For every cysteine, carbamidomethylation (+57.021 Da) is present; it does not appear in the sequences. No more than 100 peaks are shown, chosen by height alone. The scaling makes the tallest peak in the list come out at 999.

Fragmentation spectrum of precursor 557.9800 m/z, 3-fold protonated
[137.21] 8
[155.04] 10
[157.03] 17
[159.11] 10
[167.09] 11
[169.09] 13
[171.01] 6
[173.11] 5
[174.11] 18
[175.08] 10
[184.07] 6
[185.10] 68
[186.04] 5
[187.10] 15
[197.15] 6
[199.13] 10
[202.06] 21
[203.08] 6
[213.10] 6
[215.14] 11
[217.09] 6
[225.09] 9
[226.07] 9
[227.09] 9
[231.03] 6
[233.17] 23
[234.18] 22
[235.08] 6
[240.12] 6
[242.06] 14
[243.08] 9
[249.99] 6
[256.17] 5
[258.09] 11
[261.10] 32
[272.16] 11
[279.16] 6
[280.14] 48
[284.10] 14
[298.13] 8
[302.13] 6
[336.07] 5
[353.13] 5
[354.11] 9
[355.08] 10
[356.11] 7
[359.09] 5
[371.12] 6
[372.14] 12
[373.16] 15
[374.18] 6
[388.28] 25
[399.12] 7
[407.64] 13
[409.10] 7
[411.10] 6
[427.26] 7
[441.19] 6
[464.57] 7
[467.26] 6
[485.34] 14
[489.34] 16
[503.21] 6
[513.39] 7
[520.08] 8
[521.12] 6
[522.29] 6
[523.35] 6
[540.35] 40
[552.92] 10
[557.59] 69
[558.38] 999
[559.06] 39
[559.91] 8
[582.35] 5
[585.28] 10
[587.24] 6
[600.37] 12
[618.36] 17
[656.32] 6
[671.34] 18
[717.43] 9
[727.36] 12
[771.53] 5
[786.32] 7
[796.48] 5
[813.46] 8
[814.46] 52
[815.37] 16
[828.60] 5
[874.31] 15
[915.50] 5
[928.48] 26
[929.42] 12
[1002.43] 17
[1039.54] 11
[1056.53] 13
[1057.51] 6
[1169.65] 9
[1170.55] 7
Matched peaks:
y1: 155.04
a2: 174.11
b2-H2O: 184.07
b2: 202.06
a3: 261.10
y6++: 359.09
b4-H2O: 372.14
y3: 388.28
y7++: 407.64
y4: 489.34
b5: 503.21
y10++: 585.28
y5-H2O: 600.37
y5: 618.36
y6: 717.43
y7-H2O: 796.48
y7: 814.46
y7 iso1: 815.37
y8: 928.48
y8 iso1: 929.42
y9: 1056.53
y9 iso1: 1057.51
y10: 1169.65
y10 iso1: 1170.55
Rank 1: NSSTIIQNPVETPK[Label:13C(6)15N(2)]K[Label:13C(6)15N(2)] (confidence 99%)
Mods: a heavy SILAC label on K14 and a heavy SILAC label on K15; Chemical formula: C59[13C]12H122N16[15N]4O25; Precursor mass error: +0.5 ppm; Protein: Coilin (COIL, P38432); Protein's organism: Homo sapiens

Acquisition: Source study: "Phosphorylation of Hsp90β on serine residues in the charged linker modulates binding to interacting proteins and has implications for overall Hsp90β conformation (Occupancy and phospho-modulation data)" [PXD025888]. This sample is of Homo sapiens origin. MS instrument: Orbitrap Fusion. Fragment masses are of low resolution, good to about 0.5 m/z.